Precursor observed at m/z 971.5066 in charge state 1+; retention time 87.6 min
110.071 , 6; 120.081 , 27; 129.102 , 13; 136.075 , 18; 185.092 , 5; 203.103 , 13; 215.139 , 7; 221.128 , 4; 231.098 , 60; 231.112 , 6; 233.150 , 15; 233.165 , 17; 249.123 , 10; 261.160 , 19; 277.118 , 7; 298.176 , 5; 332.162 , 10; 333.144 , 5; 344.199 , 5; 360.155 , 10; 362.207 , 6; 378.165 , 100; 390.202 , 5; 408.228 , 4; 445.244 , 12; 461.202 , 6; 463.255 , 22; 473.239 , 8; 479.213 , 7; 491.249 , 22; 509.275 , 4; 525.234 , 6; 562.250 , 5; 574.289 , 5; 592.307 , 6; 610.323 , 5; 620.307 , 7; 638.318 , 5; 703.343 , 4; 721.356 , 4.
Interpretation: TEFIFTTI
Match confidence: 0.99
Modified residues: none
From protein: Isoleucine--tRNA ligase, cytoplasmic (IARS1, P41252)
Protein's organism: Homo sapiens
Observed mass: 970.499 Da
Residues the ladder does not order: T1-E2, T7-I8
What each peak is:
* 233.150 = y2
* 231.098 = b2
* 378.165 = b3
* 491.249 = b4
* 638.318 = b5
* 215.139 = y2-H2O
* 463.255 = y4-H2O
* 473.239 = b4-H2O
* 620.307 = b5-H2O
* 721.356 = b6-H2O
* 203.103 = a2
* 610.323 = a5
* 221.128 = internal FT-CO
* 231.112 = internal FT-H2O
* 233.165 = internal FI-CO
* 249.123 = internal FT
* 261.160 = internal FI
* 277.118 = internal EF
* 344.199 = internal IFT-H2O
* 362.207 = internal IFT
* 390.202 = internal EFI
* 408.228 = internal FIF
* 509.275 = internal FIFT
* 120.081 = immonium F

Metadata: The sample comes from Homo sapiens. The sample: strain: LP-1; material: cell line MHC class I immunopeptides; extract: 35% acetonitrile C18 elution. These are peptides measured without any protease digest. Spectra were acquired by HCD fragmentation; the instrument was Q Exactive.